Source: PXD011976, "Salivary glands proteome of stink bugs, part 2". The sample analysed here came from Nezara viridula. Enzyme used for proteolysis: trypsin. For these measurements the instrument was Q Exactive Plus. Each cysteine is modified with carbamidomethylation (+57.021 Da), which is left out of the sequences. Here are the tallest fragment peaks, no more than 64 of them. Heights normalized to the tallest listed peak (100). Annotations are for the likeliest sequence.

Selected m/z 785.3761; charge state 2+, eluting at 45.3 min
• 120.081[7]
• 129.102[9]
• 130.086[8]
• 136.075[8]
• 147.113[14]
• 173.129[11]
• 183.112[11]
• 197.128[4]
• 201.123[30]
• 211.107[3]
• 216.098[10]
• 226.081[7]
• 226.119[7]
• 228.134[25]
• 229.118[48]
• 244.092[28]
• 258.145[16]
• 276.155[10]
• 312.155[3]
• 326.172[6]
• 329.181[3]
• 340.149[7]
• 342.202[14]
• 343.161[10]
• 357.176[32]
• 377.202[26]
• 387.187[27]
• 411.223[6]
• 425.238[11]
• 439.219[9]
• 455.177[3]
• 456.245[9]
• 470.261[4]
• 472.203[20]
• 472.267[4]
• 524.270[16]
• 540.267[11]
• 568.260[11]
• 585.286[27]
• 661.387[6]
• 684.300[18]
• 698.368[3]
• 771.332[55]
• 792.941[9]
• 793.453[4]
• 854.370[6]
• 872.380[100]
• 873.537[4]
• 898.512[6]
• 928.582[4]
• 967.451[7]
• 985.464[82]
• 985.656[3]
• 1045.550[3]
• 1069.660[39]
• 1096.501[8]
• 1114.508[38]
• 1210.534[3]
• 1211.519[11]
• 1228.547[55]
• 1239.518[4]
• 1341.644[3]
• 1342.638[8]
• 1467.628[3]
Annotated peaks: 147.11: y1 +K, 276.16: y2 +E, 377.20: y3 +T, 524.27: y4 +F, 684.30: y5 +C, 771.33: y6 +S, 872.38: y7 +T, 985.46: y8 +L, 1114.51: y9 +E, 1228.55: y10 +N, 1341.64: y11 +I, 229.12: b2 +LD, 342.20: b3 +I, 456.25: b4 +N, 585.29: b5 +E, 698.37: b6 +L, 129.10: y1-H2O, 130.09: y1-NH3, 258.15: y2-H2O, 854.37: y7-H2O, 967.45: y8-H2O, 1096.50: y9-H2O, 1210.53: y10-H2O, 1211.52: y10-NH3, 211.11: b2-H2O, 439.22: b4-NH3, 568.26: b5-NH3, 201.12: a2, 216.10: NE-CO internal, 226.08: NE-H2O internal, 228.13: IN internal, 244.09: NE internal, 343.16: DIN internal, 357.18: INE internal, 470.26: INEL internal, 472.20: DINE internal, 120.08: imm. F
Call: LDINELTSCFTEK
Confidence: 0.99
Modified residues: only the fixed ones; Theoretical neutral mass: 1568.7392 Da; Share of listed intensity explained: 78%; Backbone bonds with an ion: 11 of 12; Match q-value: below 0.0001; From protein: Aminotransferase class I/classII large domain-containing protein (NEZAVI_LOCUS11388, A0A9P0HIX1); Protein positions: 195-207; Precursor neutral mass: 1568.738 Da